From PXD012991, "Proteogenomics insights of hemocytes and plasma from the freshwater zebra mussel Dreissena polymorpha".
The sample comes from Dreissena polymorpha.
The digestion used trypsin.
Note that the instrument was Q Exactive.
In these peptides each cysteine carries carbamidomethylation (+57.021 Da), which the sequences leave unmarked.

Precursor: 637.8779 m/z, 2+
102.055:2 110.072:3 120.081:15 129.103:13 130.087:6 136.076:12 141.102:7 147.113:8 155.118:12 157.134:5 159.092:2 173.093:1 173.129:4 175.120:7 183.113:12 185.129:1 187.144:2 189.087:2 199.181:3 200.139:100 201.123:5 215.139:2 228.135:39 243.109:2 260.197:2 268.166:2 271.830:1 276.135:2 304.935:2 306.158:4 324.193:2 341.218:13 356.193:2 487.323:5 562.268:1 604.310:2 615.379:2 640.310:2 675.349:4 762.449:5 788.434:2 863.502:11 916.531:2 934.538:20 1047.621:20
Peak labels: {"147.113": "y1+ +K", "260.197": "y2+ +L", "487.323": "y4+ +NL", "615.379": "y5+ +Q", "762.449": "y6+ +F", "863.502": "y7+ +T", "934.538": "y8+ +A", "1047.621": "y9+ +I", "228.135": "b2+ +NI", "341.218": "b3+ +I", "788.434": "b7+", "129.103": "y1-H2O+", "130.087": "y1-NH3+", "916.531": "y8-H2O+", "324.193": "b3-NH3+", "200.139": "a2+", "157.134": "int IA-CO", "173.093": "int AT", "185.129": "int IA", "243.109": "int QN", "276.135": "int FQ", "356.193": "int QNL", "120.081": "imm F"}
Interpretation: NIIATFQNLLK (prob. 0.99)
Modified residues: none
Elemental formula: C59H99N15O16
Monoisotopic mass: 1273.7394 Da
Intensity explained: 74%
Cleavages seen: 8 of 10
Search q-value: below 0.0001
Organism: Dreissena polymorpha
Precursor neutral mass: 1273.741 Da
Order not fixed by the main ion series: N1-I2, N8-L9